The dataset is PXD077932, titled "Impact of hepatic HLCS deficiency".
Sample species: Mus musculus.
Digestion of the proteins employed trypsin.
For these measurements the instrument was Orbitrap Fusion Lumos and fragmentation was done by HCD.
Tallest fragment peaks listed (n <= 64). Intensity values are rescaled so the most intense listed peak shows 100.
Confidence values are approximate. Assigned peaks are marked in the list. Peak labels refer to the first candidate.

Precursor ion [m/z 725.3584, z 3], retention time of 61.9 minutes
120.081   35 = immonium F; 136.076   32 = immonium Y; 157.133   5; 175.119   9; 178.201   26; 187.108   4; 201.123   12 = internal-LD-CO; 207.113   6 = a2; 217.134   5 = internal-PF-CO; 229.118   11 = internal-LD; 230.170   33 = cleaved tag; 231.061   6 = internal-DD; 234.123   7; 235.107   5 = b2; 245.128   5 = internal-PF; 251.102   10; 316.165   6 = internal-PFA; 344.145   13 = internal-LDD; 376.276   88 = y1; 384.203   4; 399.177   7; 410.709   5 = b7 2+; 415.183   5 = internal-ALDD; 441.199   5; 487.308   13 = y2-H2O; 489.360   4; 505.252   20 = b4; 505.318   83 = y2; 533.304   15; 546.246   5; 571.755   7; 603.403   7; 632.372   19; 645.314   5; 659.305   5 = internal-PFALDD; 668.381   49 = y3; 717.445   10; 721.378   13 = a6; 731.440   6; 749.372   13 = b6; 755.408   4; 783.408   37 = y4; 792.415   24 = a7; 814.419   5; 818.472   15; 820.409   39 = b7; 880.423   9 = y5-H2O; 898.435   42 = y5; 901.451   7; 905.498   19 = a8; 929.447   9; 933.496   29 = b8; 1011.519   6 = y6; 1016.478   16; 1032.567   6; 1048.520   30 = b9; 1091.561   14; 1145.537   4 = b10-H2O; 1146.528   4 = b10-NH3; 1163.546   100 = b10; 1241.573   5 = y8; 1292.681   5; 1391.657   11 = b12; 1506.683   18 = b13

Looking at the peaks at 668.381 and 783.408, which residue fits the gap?
Subtraction gives 115.027, which matches the residue mass of aspartate (D) (115.027).

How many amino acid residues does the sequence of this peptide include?
It contains 16 residues.

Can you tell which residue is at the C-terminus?
K = lysine.

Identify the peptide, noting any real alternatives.
FSNRPFALDDLDDYEK(tmt) (0.99)

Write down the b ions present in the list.
b2, b4, b6, b7, b8, b9, b10, b12 and b13.

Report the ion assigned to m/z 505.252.
The signal at m/z 505.252 is annotated b4: the first 4 residues (FSNR), charge 1+.